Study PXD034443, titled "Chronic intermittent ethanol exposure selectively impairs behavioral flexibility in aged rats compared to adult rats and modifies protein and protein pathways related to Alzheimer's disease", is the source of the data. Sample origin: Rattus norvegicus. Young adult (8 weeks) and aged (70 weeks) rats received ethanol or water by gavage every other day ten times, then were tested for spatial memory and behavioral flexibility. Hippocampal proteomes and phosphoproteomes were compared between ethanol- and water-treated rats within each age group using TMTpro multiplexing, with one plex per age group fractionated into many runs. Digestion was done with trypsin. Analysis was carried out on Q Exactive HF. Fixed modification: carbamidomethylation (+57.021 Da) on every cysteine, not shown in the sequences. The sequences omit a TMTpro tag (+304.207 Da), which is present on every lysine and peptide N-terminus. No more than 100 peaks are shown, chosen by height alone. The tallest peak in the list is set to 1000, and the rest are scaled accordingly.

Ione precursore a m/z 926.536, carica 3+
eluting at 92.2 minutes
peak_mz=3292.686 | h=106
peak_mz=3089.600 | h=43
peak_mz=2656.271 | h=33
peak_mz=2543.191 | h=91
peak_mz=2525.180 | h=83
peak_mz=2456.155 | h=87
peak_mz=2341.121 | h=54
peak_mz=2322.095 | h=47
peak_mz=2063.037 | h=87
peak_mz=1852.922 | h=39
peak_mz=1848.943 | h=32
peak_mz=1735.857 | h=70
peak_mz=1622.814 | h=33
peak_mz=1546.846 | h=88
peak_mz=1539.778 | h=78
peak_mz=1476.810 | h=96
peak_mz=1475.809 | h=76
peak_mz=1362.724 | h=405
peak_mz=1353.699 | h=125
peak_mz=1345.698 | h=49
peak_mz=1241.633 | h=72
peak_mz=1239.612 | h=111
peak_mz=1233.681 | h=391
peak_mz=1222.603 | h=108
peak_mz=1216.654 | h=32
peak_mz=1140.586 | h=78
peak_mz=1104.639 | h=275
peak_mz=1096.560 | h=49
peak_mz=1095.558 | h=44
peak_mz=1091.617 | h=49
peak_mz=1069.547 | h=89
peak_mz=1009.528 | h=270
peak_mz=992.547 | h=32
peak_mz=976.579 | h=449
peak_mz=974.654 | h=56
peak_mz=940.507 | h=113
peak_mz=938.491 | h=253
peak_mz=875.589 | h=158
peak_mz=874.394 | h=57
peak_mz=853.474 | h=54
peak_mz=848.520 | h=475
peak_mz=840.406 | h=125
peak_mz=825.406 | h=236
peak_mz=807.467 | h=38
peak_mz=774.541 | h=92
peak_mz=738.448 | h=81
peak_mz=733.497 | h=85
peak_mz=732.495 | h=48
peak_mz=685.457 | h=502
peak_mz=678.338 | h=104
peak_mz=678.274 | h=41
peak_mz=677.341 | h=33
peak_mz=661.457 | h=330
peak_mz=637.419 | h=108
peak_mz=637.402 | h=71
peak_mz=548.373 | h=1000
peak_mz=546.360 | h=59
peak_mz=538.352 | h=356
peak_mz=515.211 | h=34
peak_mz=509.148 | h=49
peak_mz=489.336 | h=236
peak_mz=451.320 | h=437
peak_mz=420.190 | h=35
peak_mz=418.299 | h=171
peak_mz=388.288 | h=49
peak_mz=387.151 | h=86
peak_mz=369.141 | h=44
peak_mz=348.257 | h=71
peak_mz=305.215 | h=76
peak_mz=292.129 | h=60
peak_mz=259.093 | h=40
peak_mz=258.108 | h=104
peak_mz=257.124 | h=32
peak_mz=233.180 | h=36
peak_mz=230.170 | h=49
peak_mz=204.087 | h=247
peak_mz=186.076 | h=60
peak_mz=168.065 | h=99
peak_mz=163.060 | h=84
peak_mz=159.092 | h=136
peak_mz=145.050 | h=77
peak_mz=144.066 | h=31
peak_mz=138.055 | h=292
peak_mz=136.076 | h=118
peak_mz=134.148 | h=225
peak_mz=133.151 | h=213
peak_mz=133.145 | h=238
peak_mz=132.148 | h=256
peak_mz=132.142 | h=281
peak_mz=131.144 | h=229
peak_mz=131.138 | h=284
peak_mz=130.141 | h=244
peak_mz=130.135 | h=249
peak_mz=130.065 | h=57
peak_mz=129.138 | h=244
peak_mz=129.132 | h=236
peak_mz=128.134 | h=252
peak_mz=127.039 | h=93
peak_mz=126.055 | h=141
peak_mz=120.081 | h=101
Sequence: IAPVYQQEEIAEGAVTILPK, probability 99%
Mods: only the fixed ones | Share of listed intensity explained: 62% | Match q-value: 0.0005 | Protein: Metabotropic glutamate receptor 8 (Grm8, P70579) | Organism: Rattus norvegicus | Observed mass: 2776.586 Da | Order not shown by the fragments: P3-V4, E12-A14
Ion assignments: 451.320 = y1, 548.373 = y2, 661.457 = y3, 774.541 = y4, 875.589 = y5, 974.654 = y6, 418.299 = b1, 489.336 = b2, 685.457 = b4, 848.520 = b5, 976.579 = b6, 1104.639 = b7, 1233.681 = b8, 1362.724 = b9, 1475.809 = b10, 1546.846 = b11, 1216.654 = b8-NH3, 1345.698 = b9-NH3, 257.124 = QQ internal, 258.108 = QE internal, 259.093 = EE internal, 292.129 = YQ internal, 369.141 = QEE-H2O internal, 387.151 = QEE internal, 420.190 = YQQ internal, 515.211 = QQEE internal, 136.076 = immonium Y, 305.215 = whole tag, 128.134 = reporter ion, 129.132 = reporter ion, 129.138 = reporter ion, 130.135 = reporter ion, 130.141 = reporter ion, 131.138 = reporter ion, 131.144 = reporter ion, 132.142 = reporter ion, 132.148 = reporter ion, 133.145 = reporter ion, 133.151 = reporter ion, 134.148 = reporter ion, 1476.810 = b10 M+1
Probably co-isolated: SNGDFLASSGLWTAESDTWK [z=3] - 637.402 = y2, 678.338 = b4, 738.448 = y3, 825.406 = b5, 853.474 = y4, 938.491 = b6, 940.507 = y5, 1009.528 = b7, 1069.547 = y6, 1096.560 = b8, 1140.586 = y7, 1241.633 = y8, 1353.699 = b11, 1539.778 = b12